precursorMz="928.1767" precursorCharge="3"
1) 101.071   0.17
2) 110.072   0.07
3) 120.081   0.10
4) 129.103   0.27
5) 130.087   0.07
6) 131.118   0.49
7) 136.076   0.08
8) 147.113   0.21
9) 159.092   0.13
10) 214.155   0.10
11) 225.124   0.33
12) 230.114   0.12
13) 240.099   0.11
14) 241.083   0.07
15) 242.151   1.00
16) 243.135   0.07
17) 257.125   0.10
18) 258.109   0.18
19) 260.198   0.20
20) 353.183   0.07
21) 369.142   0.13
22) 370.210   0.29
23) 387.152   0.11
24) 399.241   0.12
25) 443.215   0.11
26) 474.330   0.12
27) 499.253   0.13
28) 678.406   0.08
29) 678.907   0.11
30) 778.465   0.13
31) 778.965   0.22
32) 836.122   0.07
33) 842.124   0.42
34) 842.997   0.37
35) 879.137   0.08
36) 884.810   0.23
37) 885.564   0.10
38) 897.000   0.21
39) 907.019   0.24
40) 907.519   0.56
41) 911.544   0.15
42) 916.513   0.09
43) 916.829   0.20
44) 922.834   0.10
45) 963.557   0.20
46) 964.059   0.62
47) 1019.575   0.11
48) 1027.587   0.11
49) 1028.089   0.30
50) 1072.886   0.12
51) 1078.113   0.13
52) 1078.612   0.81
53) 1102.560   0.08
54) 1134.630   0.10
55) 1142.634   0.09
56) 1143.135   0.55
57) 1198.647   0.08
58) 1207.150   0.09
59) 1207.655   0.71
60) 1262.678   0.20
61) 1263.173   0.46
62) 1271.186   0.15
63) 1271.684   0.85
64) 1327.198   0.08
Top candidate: LQQEETQLEQSIQAGRVQLETIIK - 99%
Modified residues: none
Elemental formula: C119H204N34O42
Backbone bonds with an ion: 12 of 23
Protein: Epidermal growth factor receptor substrate 15-like 1 (EPS15L1, Q9UBC2)
Location: 508-531
Organism: Homo sapiens
Neutral mass: 2781.508 Da
Residues whose order the peaks leave open: L1-Q2, E9-Q10, S11-I12, Q13-E20, T21-I22
Marked peaks: 147.113 (y1); 260.198 (y2); 474.330 (y4); 678.406 (y12(2+)); 778.465 (y14(2+)); 907.019 (y16(2+)); 963.557 (y17(2+)); 1027.587 (y18(2+)); 1078.113 (y19(2+)); 1142.634 (y20(2+)); 1207.150 (y21(2+)); 1271.186 (y22(2+)); 242.151 (b2); 370.210 (b3); 499.253 (b4); 129.103 (y1-H2O); 130.087 (y1-NH3); 1198.647 (y21-NH3(2+)); 1262.678 (y22-NH3(2+)); 225.124 (b2-NH3); 353.183 (b3-NH3); 214.155 (a2); 257.125 (internal QAG); 369.142 (internal QEE-H2O); 387.152 (internal QEE); 101.071 (immonium Q); 678.907 (y12(2+) 13C); 778.965 (y14(2+) 13C); 1263.173 (y22-NH3(2+) 13C)

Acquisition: The sample material stems from Homo sapiens. The sample: clinical group: histologically normal; time: fetal; material: ovary; extract: basic reversed-phase peptide fractionation; method: basic reversed-phase fractionation, LTQ Orbitrap Velos; fraction: 18. Protein cleavage by trypsin. The method of fragmentation was HCD.